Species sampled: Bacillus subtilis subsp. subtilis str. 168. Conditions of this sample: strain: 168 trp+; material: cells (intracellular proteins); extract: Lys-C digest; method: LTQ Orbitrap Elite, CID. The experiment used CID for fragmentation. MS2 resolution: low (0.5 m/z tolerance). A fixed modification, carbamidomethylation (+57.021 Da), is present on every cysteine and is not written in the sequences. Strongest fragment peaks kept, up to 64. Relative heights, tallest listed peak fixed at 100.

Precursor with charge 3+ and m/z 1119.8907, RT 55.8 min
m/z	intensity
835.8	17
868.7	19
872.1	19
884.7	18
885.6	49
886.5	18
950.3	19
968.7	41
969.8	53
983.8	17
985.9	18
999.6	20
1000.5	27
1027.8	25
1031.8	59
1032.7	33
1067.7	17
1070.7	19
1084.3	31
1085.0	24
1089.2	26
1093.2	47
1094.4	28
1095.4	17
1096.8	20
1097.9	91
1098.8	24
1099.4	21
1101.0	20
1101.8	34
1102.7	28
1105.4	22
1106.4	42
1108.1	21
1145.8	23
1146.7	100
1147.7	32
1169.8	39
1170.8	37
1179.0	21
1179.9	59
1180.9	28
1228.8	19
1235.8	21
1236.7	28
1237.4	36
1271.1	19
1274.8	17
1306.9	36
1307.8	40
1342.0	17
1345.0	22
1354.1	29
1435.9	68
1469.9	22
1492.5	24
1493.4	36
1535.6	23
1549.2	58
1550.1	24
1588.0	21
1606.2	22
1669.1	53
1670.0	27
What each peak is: {"885.6": "y7", "1000.5": "y8 +N(deam)", "1307.8": "y11 +HGI", "835.8": "y14++ +AQY", "1031.8": "b8", "1146.7": "b9 +D", "1274.8": "b10 +Q", "1588.0": "b13 +LAE", "1179.9": "b20++", "1237.4": "b21++ +N(deam)", "1435.9": "b24++ +SFY", "1549.2": "b26++ +NL", "884.7": "b7-H2O", "886.5": "y7 iso1", "1032.7": "b8 iso1", "1147.7": "b9 iso1"}
Top hit: YN(deam)QLLRIEDQLAETAQYHGIN(deam)SFYNLNK (speculative, 30%); alternatively YNQ(deam)LLRIEDQLAETAQYHGIN(deam)SFYNLNK (speculative, 20%); alternatively YN(deam)QLLRIEDQLAETAQ(deam)YHGINSFYNLNK (speculative, 10%); alternatively YN(deam)QLLRIEDQLAETAQYHGINSFYN(deam)LNK (speculative, 10%); alternatively other (speculative, 30%)